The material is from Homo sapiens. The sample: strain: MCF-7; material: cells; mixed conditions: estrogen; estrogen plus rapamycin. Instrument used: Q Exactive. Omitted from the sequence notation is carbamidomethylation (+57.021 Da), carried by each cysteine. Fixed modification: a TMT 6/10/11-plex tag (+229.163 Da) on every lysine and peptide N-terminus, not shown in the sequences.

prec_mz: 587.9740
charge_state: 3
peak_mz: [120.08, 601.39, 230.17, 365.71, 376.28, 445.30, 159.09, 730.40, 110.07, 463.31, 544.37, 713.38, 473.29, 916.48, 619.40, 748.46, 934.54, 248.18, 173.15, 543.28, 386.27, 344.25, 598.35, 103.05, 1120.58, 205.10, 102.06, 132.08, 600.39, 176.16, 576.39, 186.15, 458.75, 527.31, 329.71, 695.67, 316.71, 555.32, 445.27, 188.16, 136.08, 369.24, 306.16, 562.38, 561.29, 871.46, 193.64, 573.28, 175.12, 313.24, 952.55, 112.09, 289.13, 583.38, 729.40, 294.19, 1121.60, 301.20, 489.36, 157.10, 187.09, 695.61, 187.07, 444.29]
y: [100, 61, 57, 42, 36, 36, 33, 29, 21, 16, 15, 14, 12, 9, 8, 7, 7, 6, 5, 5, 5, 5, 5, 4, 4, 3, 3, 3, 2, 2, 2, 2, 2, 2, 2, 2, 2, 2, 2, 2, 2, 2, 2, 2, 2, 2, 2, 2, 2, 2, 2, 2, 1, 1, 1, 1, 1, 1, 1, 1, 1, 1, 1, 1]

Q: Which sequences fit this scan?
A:
- RGTADWFGVS[Phospho]K	0.99

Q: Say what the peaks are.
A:
112.09,imm R-NH3
120.08,imm F
157.10,internal-GV
159.09,imm W
187.07,internal-AD
193.64,b1 2+
205.10,internal-FG
230.17,whole tag
301.20,y4-H3PO4 2+
365.71,b5 2+
376.28,y1
386.27,b1
445.30,y2-H3PO4
458.75,b6 2+
527.31,b3-NH3
543.28,y2
544.37,y3-H3PO4
555.32,p-H3PO4 3+
598.35,b4-NH3
601.39,y4-H3PO4
713.38,b5-NH3
730.40,b5
748.46,y5-H3PO4
916.48,b6
934.54,y6-H3PO4
1120.58,b8

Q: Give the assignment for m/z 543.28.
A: The identity of the m/z 543.28 peak is y2: the last 2 residues (SK), charge 1+.